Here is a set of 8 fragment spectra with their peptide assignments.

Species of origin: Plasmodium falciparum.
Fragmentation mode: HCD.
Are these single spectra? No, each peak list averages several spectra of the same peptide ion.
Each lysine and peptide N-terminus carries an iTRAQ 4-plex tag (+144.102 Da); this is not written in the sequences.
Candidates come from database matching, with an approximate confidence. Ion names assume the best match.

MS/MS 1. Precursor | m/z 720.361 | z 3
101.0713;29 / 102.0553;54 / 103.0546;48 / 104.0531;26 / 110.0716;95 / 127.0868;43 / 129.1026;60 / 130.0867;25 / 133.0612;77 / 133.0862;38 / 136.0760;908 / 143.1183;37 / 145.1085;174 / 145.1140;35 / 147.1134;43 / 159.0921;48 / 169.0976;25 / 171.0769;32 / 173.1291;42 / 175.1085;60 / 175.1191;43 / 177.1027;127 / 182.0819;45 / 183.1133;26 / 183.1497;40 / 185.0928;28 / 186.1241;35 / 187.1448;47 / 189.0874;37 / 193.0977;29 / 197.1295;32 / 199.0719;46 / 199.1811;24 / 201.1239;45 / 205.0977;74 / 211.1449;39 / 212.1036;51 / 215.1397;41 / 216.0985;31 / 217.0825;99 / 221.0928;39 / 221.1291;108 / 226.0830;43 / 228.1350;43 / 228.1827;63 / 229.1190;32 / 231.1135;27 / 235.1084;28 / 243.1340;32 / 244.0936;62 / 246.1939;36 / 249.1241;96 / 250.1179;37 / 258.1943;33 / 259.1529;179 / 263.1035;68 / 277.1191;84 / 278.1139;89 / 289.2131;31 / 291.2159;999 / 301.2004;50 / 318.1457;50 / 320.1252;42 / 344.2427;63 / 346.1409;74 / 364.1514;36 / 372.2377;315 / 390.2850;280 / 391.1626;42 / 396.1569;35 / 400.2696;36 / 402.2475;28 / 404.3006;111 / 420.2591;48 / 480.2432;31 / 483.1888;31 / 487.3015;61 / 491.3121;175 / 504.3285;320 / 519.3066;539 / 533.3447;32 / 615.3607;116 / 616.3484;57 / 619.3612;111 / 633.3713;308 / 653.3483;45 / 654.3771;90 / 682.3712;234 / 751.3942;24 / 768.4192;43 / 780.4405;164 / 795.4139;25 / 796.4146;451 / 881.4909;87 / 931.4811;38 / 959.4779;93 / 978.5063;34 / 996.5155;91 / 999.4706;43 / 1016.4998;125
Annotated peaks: y1 = 291.2159, y2 = 390.2850, y3 = 504.3285, y4 = 633.3713, y5 = 780.4405, y6 = 881.4909, y7 = 996.5155, b1 = 259.1529, b2 = 372.2377, b3 = 519.3066, b4 = 682.3712, b5 = 796.4146, b6 = 959.4779, b7 = 1016.4998, y3-NH3 = 487.3015, y4-H2O = 615.3607, y4-NH3 = 616.3484, y7-H2O = 978.5063, b7-NH3 = 999.4706, a2 = 344.2427, a3 = 491.3121, a4 = 654.3771, a5 = 768.4192, a6 = 931.4811, internal-GF-CO = 177.1027, internal-DT-CO = 189.0874, internal-YG-CO = 193.0977, internal-DT-H2O = 199.0719, internal-GF = 205.0977, internal-EN-CO = 216.0985, internal-DT = 217.0825, internal-YG = 221.0928, internal-TF-CO = 221.1291, internal-EN-H2O = 226.0830, internal-TF-H2O = 231.1135, internal-FD-CO = 235.1084, internal-EN = 244.0936, internal-TF = 249.1241, internal-YN-CO = 250.1179, internal-FD = 263.1035, internal-FE = 277.1191, internal-YN = 278.1139, internal-GFD = 320.1252, internal-FDT-H2O = 346.1409, internal-FDT = 364.1514, internal-FEN = 391.1626, internal-YGFD = 483.1888, Imm-E = 102.0553, Imm-Y = 136.0760, whole tag = 145.1085
Top candidate: NLFYNYGFDTFENVK (high, 99%)

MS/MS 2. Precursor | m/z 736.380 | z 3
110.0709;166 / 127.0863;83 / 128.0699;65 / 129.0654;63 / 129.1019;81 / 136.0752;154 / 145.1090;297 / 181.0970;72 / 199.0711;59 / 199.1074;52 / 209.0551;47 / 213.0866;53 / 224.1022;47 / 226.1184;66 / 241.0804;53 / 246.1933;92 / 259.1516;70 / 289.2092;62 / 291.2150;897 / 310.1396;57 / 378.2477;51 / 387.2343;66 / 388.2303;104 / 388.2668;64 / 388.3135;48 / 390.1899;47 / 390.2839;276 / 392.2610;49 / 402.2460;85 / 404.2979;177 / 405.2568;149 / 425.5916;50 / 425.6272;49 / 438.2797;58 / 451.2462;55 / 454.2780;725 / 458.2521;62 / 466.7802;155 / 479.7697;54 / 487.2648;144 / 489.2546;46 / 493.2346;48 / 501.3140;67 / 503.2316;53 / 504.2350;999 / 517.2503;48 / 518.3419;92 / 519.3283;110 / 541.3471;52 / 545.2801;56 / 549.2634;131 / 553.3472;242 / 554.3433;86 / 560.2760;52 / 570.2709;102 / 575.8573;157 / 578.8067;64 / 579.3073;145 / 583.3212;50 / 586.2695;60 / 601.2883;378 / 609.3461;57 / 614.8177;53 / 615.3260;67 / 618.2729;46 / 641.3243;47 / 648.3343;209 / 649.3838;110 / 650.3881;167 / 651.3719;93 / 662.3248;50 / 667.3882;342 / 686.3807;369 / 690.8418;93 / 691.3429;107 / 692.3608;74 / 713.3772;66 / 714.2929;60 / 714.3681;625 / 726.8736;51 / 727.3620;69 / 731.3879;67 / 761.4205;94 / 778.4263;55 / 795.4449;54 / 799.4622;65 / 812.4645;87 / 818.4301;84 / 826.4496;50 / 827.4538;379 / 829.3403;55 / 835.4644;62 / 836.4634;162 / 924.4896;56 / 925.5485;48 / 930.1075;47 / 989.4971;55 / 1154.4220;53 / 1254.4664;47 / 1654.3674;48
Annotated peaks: y1 = 291.2150, y2 = 454.2780, y3 = 553.3472, y4 = 667.3882, y5 = 795.4449, y10 2+ = 690.8418, b1 = 259.1516, b2 = 390.1899, b3 = 504.2350, b4 = 601.2883, b5 = 714.3681, b6 = 827.4538, y4-H2O = 649.3838, y5-NH3 = 778.4263, a5 = 686.3807, a6 = 799.4622, internal-PT-H2O = 181.0970, internal-PT = 199.1074, internal-PLIPTE = 651.3719, internal-PTEEEQ = 714.2929, Imm-Y = 136.0752, whole tag = 145.1090, y3 iso1 = 554.3433, y10 2+ iso1 = 691.3429
Top candidate: NMNPLIPTEEEQNVYK (high, 99%)

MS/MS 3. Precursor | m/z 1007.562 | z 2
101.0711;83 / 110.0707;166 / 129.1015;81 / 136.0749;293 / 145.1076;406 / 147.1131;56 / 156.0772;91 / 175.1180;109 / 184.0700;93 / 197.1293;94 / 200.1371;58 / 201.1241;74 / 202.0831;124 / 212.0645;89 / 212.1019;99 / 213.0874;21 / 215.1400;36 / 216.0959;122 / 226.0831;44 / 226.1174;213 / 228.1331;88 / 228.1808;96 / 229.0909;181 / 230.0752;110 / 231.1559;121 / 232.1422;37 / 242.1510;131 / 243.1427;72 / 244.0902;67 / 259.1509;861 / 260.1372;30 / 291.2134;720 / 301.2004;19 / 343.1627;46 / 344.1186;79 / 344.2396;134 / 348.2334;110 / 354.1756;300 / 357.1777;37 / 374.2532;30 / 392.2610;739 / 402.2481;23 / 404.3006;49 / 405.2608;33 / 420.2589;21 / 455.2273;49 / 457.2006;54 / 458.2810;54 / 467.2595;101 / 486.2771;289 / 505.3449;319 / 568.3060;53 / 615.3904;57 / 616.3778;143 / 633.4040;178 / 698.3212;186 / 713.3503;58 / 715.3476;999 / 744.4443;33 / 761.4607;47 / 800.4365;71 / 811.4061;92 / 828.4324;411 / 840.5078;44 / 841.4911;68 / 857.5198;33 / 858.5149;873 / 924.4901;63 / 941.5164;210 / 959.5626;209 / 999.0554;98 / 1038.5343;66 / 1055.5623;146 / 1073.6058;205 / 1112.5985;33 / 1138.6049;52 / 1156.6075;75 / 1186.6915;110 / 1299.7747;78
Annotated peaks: y1 = 291.2134, y2 = 392.2610, y3 = 505.3449, y4 = 633.4040, y5 = 761.4607, y6 = 858.5149, y7 = 959.5626, y8 = 1073.6058, y9 = 1186.6915, y10 = 1299.7747, b1 = 259.1509, b3 = 486.2771, b5 = 715.3476, b6 = 828.4324, b7 = 941.5164, b8 = 1055.5623, b9 = 1156.6075, y2-H2O = 374.2532, y4-H2O = 615.3904, y4-NH3 = 616.3778, y6-H2O = 840.5078, y6-NH3 = 841.4911, b5-NH3 = 698.3212, b6-NH3 = 811.4061, b7-NH3 = 924.4901, b8-NH3 = 1038.5343, b9-H2O = 1138.6049, a1 = 231.1559, a2 = 344.2396, a3 = 458.2810, a6 = 800.4365, parent-NH3 2+ = 999.0554, internal-IT-H2O = 197.1293, internal-IN-CO = 200.1371, internal-ND-CO = 202.0831, internal-IT = 215.1400, internal-NT = 216.0959, internal-PQ = 226.1174, internal-IN = 228.1331, internal-NN = 229.0909, internal-ND = 230.0752, internal-QI = 242.1510, internal-NDL = 343.1627, internal-NND = 344.1186, internal-PQQ = 354.1756, internal-TPQQ = 455.2273, internal-INND = 457.2006, internal-PQQI = 467.2595, internal-PQQIT = 568.3060, Imm-Q = 101.0711, whole tag = 145.1076
Top candidate: NINNDLLNTPQQITK (high, 99%)

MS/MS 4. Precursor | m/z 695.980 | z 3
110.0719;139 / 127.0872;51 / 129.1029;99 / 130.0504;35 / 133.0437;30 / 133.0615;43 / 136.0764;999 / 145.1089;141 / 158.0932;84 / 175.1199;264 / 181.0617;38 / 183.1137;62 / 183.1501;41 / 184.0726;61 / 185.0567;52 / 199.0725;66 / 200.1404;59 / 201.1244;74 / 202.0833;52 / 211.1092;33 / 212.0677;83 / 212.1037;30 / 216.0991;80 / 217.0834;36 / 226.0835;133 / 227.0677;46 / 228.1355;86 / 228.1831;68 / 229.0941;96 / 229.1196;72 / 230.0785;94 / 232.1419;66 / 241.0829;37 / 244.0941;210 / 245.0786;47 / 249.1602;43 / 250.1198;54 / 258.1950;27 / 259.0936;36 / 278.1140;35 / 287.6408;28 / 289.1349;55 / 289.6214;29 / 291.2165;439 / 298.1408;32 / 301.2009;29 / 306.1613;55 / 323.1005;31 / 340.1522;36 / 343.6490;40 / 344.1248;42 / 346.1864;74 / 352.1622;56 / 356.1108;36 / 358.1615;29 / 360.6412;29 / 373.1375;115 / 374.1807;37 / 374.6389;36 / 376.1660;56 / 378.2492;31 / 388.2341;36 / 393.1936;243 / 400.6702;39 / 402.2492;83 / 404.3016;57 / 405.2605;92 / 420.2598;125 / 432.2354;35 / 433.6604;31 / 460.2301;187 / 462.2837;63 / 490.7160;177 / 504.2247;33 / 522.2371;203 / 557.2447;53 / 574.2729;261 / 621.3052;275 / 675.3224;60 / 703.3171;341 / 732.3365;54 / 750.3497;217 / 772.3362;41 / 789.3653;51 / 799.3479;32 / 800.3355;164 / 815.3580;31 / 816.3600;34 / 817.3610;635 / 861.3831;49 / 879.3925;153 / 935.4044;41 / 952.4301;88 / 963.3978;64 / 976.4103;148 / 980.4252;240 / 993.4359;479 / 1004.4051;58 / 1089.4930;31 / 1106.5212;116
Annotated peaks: y1 = 175.1199, y2 = 306.1613, y3 = 393.1936, y4 = 522.2371, y5 = 621.3052, y6 = 750.3497, y7 = 879.3925, y8 = 993.4359, y9 = 1106.5212, b1 = 232.1419, b2 = 346.1864, b3 = 460.2301, b4 = 574.2729, b5 = 703.3171, b6 = 817.3610, b7 = 980.4252, y1-NH3 = 158.0932, y2-NH3 = 289.1349, y3-NH3 = 376.1660, y4-H2O = 504.2247, y6-H2O = 732.3365, y7-H2O = 861.3831, y8-NH3 = 976.4103, y9-NH3 = 1089.4930, b4-NH3 = 557.2447, b6-H2O = 799.3479, b6-NH3 = 800.3355, b7-NH3 = 963.3978, a3 = 432.2354, a5 = 675.3224, a6 = 789.3653, a7 = 952.4301, internal-ES-H2O = 199.0725, internal-IN-CO = 200.1404, internal-EV-CO = 201.1244, internal-EV-H2O = 211.1092, internal-NE-CO = 216.0991, internal-ES = 217.0834, internal-NE-H2O = 226.0835, internal-IN = 228.1355, internal-NN = 229.0941, internal-EV = 229.1196, internal-EE-H2O = 241.0829, internal-NE = 244.0941, internal-NY-CO = 250.1198, internal-EE = 259.0936, internal-NY = 278.1140, internal-EEV-H2O = 340.1522, internal-EEV = 358.1615, internal-NEE = 373.1375, Imm-Y = 136.0764, whole tag = 145.1089
Top candidate: SNNNENYINEEVESMR (high, 99%)

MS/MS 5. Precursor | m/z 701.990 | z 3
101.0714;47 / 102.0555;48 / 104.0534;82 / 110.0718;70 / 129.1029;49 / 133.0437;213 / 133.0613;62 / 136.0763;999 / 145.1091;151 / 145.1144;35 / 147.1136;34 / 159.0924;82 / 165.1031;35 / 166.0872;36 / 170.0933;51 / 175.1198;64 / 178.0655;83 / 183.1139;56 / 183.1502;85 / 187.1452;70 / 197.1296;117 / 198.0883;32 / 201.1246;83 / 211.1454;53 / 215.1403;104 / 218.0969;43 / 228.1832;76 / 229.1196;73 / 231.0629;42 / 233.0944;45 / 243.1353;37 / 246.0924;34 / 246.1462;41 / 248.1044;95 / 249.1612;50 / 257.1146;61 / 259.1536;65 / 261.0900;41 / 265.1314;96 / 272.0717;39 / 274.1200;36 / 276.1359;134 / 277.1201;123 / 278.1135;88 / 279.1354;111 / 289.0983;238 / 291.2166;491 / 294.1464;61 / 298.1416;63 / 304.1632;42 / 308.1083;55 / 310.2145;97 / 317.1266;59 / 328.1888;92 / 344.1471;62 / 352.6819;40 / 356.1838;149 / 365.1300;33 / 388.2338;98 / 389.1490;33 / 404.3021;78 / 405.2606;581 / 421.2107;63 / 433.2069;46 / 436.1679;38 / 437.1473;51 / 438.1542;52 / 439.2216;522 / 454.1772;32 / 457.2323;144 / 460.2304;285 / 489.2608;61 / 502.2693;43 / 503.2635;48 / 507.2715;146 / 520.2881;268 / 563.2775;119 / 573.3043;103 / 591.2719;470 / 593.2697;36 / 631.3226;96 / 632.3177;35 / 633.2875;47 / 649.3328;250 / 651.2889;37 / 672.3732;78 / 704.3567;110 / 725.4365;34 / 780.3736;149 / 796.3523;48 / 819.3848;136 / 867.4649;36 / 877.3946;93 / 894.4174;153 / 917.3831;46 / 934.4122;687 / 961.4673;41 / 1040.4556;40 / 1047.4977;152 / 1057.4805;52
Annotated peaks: y1 = 291.2166, y2 = 405.2606, y3 = 520.2881, y4 = 649.3328, y5 = 780.3736, y6 = 894.4174, y7 = 1057.4805, b1 = 259.1536, b3 = 460.2304, b4 = 591.2719, b5 = 704.3567, b6 = 819.3848, b7 = 934.4122, b8 = 1047.4977, y2-NH3 = 388.2338, y3-NH3 = 503.2635, y4-H2O = 631.3226, y6-NH3 = 877.3946, y7-NH3 = 1040.4556, b7-NH3 = 917.3831, a4 = 563.2775, internal-LD-CO = 201.1246, internal-NM-CO = 218.0969, internal-LD = 229.1196, internal-DD = 231.0629, internal-ME-CO = 233.0944, internal-NM = 246.0924, internal-ME = 261.0900, internal-YN = 278.1135, internal-LDD = 344.1471, internal-LDDL = 457.2323, Imm-E = 102.0555, Imm-M = 104.0534, Imm-Y = 136.0763, whole tag = 145.1091, y4-H2O iso1 = 632.3177
Top candidate: NSNMLDDLYNMEDNK (high, 99%)

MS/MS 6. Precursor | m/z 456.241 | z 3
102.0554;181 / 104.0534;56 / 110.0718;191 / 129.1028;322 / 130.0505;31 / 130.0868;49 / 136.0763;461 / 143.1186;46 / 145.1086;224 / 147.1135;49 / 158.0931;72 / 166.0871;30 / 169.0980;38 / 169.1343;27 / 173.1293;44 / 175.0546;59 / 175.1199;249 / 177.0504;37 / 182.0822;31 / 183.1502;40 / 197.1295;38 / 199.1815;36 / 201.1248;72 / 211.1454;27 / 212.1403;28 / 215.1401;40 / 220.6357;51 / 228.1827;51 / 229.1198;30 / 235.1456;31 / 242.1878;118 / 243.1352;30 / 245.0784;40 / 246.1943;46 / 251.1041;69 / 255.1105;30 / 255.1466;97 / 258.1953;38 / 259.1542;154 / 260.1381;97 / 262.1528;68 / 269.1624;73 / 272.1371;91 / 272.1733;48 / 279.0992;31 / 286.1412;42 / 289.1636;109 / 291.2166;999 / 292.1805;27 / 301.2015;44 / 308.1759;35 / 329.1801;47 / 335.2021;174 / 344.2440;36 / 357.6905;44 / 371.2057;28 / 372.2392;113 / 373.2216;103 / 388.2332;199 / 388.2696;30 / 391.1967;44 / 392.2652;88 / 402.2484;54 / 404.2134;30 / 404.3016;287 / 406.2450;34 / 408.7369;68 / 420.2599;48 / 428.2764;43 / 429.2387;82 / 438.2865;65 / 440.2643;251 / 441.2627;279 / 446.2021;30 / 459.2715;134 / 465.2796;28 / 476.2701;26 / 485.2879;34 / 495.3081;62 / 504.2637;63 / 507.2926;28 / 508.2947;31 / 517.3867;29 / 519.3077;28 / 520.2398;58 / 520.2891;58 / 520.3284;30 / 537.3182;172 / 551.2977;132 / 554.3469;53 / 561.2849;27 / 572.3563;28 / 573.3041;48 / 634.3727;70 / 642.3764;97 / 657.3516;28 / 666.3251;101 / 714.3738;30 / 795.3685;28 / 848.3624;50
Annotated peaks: y1 = 175.1199, y2 = 289.1636, y3 = 388.2332, y4 = 551.2977, y5 = 666.3251, y6 = 795.3685, b1 = 259.1542, b2 = 372.2392, b3 = 459.2715, b4 = 572.3563, y1-NH3 = 158.0931, y2-NH3 = 272.1371, y3-NH3 = 371.2057, b3-H2O = 441.2627, b4-H2O = 554.3469, a2 = 344.2440, Imm-E = 102.0554, Imm-Y = 136.0763, whole tag = 145.1086
Top candidate: NISLEDYVNR (high, 99%)

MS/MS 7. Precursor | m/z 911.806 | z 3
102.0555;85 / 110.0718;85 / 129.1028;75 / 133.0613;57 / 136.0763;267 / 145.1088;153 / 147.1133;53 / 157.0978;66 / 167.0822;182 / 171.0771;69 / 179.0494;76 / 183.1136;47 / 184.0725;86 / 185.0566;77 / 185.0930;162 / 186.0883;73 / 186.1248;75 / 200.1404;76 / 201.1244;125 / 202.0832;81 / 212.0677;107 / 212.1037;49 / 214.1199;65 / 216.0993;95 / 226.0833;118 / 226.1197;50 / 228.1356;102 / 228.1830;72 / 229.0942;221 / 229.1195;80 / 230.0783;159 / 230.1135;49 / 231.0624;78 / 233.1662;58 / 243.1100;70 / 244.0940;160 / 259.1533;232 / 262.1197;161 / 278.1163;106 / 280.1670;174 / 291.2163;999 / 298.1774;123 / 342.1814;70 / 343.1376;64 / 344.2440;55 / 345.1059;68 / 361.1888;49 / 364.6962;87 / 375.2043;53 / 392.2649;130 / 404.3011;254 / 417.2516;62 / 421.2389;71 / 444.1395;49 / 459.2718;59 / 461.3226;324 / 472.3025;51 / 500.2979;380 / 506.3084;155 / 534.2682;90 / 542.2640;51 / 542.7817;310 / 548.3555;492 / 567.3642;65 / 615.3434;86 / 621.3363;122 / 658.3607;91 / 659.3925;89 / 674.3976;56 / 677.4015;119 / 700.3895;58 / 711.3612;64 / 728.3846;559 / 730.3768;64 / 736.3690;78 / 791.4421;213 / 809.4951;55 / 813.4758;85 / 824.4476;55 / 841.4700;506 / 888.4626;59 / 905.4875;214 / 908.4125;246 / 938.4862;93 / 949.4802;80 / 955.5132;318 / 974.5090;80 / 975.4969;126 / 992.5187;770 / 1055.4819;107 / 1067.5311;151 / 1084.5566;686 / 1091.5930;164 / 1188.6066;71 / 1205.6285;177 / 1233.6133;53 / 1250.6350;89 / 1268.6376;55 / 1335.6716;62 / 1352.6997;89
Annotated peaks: y1 = 291.2163, y2 = 404.3011, y3 = 461.3226, y4 = 548.3555, y5 = 677.4015, y6 = 791.4421, y7 = 905.4875, y8 = 992.5187, y9 = 1091.5930, y10 = 1205.6285, y11 = 1352.6997, b1 = 259.1533, b3 = 500.2979, b5 = 728.3846, b6 = 841.4700, b7 = 955.5132, b8 = 1084.5566, b10 = 1268.6376, y5-H2O = 659.3925, y7-NH3 = 888.4626, y8-H2O = 974.5090, y8-NH3 = 975.4969, y10-NH3 = 1188.6066, y11-NH3 = 1335.6716, b5-NH3 = 711.3612, b6-NH3 = 824.4476, b7-NH3 = 938.4862, b8-NH3 = 1067.5311, b10-H2O = 1250.6350, a2 = 344.2440, a3 = 472.3025, a5 = 700.3895, a6 = 813.4758, internal-PS-CO = 157.0978, internal-PS-H2O = 167.0822, internal-SL-H2O = 183.1136, internal-SN-H2O = 184.0725, internal-PS = 185.0930, internal-NV-CO = 186.1248, internal-NL-CO = 200.1404, internal-SL = 201.1244, internal-SN = 202.0832, internal-NV = 214.1199, internal-NE-CO = 216.0993, internal-NE-H2O = 226.0833, internal-NL = 228.1356, internal-NN = 229.0942, internal-QN = 243.1100, internal-NE = 244.0940, internal-FN = 262.1197, internal-PSL-H2O = 280.1670, internal-PSL = 298.1774, internal-NNL = 342.1814, internal-FNV = 361.1888, internal-LFN = 375.2043, internal-PSLFNV = 658.3607, Imm-E = 102.0555, whole tag = 145.1088
Top candidate: NIQNNLNEPSLFNVSNNESGLK (high, 99%)

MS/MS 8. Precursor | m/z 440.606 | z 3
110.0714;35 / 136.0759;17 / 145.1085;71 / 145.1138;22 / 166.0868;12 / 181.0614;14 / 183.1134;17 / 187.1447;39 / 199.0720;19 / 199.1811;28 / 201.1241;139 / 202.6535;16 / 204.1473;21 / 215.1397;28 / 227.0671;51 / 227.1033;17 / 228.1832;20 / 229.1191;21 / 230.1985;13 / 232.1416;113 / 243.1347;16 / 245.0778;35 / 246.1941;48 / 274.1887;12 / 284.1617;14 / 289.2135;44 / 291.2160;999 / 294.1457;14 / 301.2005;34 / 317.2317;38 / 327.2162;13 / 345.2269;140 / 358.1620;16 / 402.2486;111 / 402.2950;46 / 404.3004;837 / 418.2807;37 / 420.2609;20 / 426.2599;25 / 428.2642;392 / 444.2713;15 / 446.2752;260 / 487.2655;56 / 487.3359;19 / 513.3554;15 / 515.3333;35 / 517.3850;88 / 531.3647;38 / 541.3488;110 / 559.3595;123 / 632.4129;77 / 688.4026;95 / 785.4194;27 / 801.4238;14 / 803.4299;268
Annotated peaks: y1 = 291.2160, y2 = 404.3004, y2 2+ = 202.6535, y3 = 517.3850, y4 = 632.4129, b1 = 232.1416, b2 = 345.2269, b3 = 446.2752, b4 = 559.3595, b5 = 688.4026, b6 = 803.4299, y1-NH3 = 274.1887, b2-H2O = 327.2162, b3-H2O = 428.2642, b4-H2O = 541.3488, b6-H2O = 785.4194, a1 = 204.1473, a2 = 317.2317, a3 = 418.2807, a4 = 531.3647, internal-LT-CO = 187.1447, internal-DI-CO = 201.1241, internal-LT = 215.1397, internal-ED-H2O = 227.0671, internal-DI = 229.1191, internal-LE = 243.1347, internal-ED = 245.0778, internal-LED = 358.1620, whole tag = 145.1085
Top candidate: SLTLEDIIK (high, 99%)